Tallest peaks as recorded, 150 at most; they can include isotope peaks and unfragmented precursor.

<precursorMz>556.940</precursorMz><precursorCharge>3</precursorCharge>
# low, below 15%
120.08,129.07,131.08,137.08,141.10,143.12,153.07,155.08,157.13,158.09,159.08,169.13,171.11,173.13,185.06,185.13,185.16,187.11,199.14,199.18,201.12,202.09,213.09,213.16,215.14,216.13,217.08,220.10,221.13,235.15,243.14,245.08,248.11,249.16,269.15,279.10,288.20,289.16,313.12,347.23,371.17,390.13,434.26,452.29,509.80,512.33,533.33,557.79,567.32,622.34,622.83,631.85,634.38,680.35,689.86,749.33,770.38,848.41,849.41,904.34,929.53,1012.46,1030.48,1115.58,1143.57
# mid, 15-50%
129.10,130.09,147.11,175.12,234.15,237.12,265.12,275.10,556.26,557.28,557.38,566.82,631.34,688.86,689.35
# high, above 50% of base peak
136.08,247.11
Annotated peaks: 147.11 (y1 +K); 234.15 (y2 +S); 347.23 (y3 +L); 434.26 (y4 +S); 533.33 (y5 +V); 634.38 (y6 +T); 452.29 (y8²⁺ +RL); 509.80 (y9²⁺ +D); 566.82 (y10²⁺ +N); 631.34 (y11²⁺ +E); 688.86 (y12²⁺ +D); 770.38 (y13²⁺ +Y); 129.10 (y1-H2O); 130.09 (y1-NH3); 216.13 (y2-H2O); 622.34 (y11-H2O²⁺); 680.35 (y12-NH3²⁺); 275.10 (b2-H2O); 390.13 (b3-H2O); 904.34 (b7-H2O); 265.12 (a2); 173.13 (int TV-CO); 187.11 (int VS); 201.12 (int TV); 215.14 (int LT); 217.08 (int DE-CO); 245.08 (int DE); 279.10 (int YD); 136.08 (immonium Y); 137.08 (immonium Y M+1); 235.15 (y2 M+1); 567.32 (y10²⁺ M+1); 622.83 (y11-H2O²⁺ M+1); 689.35 (y12²⁺ M+1); 689.86 (y12²⁺ M+2)
Plausible peptides:
1. EYDENDRLTVSLSK, almost certain
Elemental formula: C70H113N19O28 | Intensity explained: 55% | From protein: Biotin carboxyl carrier protein of acetyl-CoA carboxylase (Pden_1272, A1B1I3) | Order not shown by the fragments: R7-L8

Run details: organism=Paracoccus denitrificans PD1222. Sample conditions: strain: PD1222; material: cells; time: mid-exponential phase; extract: SDS lysate, tryptic peptides (SP3). Enzymatic digestion was performed using trypsin. The instrument in this experiment was Q Exactive.